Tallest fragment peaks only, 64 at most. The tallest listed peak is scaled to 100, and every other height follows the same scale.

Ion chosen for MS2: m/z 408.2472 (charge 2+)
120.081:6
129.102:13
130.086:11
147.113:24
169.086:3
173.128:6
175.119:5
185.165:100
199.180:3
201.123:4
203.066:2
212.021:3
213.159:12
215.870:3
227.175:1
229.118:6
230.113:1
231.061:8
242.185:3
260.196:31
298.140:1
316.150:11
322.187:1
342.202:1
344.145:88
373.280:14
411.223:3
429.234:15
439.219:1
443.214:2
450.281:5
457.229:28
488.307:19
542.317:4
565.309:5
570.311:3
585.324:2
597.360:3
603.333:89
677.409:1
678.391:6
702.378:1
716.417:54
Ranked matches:
- VIN(+0.98)DLIK: 90%
- VIN(+0.98)DLLK: 10%
These differ only by I and L, which have the same mass.
Elemental formula: C37H66N8O12; Calculated mass: 814.4800 Da; Mass error: -0.2 ppm; Share of listed intensity explained: 86%; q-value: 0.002; Observed mass: 814.480 Da
Peaks accounted for for the first candidate: a2 at 185.17, y5 at 603.33, int IN(+0.98)D at 344.15, y6 at 716.42, y2 at 260.20, int IN(+0.98)DL at 457.23, y1 at 147.11, y4 at 488.31, y3 at 373.28, y1-H2O at 129.10, b2 at 213.16, y1-NH3 at 130.09, int N(+0.98)D at 231.06, int IN(+0.98) at 229.12, int IN(+0.98)-CO at 201.12, y2-H2O at 242.19, int LI-CO at 199.18, y5-H2O at 585.32, int N(+0.98)D-CO at 203.07, b4 at 443.21, int DLI at 342.20, int LI at 227.18

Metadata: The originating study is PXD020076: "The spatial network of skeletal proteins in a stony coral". The sample derives from Stylophora pistillata. Conditions of this sample: material: skeleton (cleaned skeletal powder); treatment: BS3 cross-linking; extract: EDTA-soluble skeletal organic matrix. Proteins were digested with trypsin. The experiment used Q Exactive HF as its mass spectrometer.